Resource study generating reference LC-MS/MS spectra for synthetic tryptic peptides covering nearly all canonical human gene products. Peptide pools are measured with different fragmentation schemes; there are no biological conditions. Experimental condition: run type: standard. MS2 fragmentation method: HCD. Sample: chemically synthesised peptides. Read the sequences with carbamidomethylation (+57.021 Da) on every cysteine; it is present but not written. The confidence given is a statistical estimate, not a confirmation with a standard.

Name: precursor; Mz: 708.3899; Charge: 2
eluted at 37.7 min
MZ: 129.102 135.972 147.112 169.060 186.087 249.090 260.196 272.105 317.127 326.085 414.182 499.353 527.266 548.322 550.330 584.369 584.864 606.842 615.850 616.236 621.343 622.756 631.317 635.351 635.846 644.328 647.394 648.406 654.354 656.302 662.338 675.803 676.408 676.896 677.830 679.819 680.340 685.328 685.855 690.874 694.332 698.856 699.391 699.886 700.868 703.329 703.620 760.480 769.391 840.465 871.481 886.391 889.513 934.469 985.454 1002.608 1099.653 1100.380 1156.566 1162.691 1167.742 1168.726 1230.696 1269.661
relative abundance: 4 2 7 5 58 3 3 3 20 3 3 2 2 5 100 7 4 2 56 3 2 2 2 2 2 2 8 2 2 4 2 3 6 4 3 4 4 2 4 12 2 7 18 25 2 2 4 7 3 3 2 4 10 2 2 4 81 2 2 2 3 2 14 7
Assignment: GQMPIEIVCKIK
Assignment confidence: very high
Modifications: only the fixed ones; Formula: C62H110N16O17S2; Calculated monoisotopic mass: 1414.7676 Da; Error: -1.7 ppm; Matched intensity: 78%; Bond coverage: 9 of 11
Interpreted peaks: 147.11 -> y1 +K | 260.20 -> y2 +I | 548.32 -> y4 +CK | 647.39 -> y5 +V | 760.48 -> y6 +I | 889.51 -> y7 +E | 1002.61 -> y8 +I | 1099.65 -> y9 +P | 550.33 -> y9^2 | 1230.70 -> y10 +M | 615.85 -> y10^2 | 186.09 -> b2 +GQ | 317.13 -> b3 +M | 414.18 -> b4 +P | 527.27 -> b5 +I | 656.30 -> b6 +E | 769.39 -> b7 +I | 1156.57 -> b10 +VCK | 1269.66 -> b11 +I | 635.35 -> b11^2 | 129.10 -> y1-H2O | 606.84 -> y10-H2O^2 | 169.06 -> b2-NH3 | 699.39 -> p-H2O^2 | 699.89 -> p-NH3^2